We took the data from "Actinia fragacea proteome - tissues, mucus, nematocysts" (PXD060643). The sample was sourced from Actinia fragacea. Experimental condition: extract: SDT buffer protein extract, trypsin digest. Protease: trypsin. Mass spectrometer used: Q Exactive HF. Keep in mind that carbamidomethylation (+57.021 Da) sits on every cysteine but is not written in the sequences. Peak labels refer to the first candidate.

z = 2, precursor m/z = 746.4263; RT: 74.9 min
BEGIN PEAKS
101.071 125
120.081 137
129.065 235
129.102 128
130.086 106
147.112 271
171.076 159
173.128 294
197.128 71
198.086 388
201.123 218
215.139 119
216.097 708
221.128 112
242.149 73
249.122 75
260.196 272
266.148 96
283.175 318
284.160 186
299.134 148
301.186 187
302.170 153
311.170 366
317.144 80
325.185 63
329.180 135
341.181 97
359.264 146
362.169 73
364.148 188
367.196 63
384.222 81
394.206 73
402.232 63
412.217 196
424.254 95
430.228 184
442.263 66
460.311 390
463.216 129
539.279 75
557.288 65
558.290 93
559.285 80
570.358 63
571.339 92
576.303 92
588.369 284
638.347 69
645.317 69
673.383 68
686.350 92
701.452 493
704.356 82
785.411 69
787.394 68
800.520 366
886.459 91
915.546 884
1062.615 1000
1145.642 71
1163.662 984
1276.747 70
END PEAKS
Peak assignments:
1062.62,y9
1163.66,y10
915.55,y8
216.10,b3
701.45,y6
460.31,y4
198.09,b3-H2O
311.17,b4-H2O
800.52,y7
173.13,internal SL-CO
588.37,y5
260.20,y2
147.11,y1
129.07,b2
201.12,internal SL
412.22,b5-H2O
364.15,internal TFD
301.19,a4
284.16,internal SLT-H2O
430.23,b5
302.17,internal SLT
359.26,y3
120.08,Imm-F
329.18,b4
463.22,internal TFDV
129.10,y1-H2O
101.07,a2
215.14,internal LT
221.13,internal TF-CO
130.09,y1-NH3
571.34,y5-NH3
886.46,b9-H2O
559.29,b6-H2O
249.12,internal TF
362.17,internal FDV
242.15,internal LQ
197.13,internal LT-H2O
1145.64,y10-H2O
1276.75,y11
673.38,y12-H2O++
442.26,internal VLQT
570.36,y5-H2O
402.23,a5
Candidates:
  GASLTFDVLQTVLK - almost certain
Mods: none; Elemental formula: C68H114N16O21; Calculated monoisotopic mass: 1490.8344 Da; Precursor error: +2.4 ppm; Protein match: DELTA-actitoxin-Afr1c (A0A515MEN7); Precursor neutral mass: 1490.838 Da; Residues the ladder does not order: G1-A2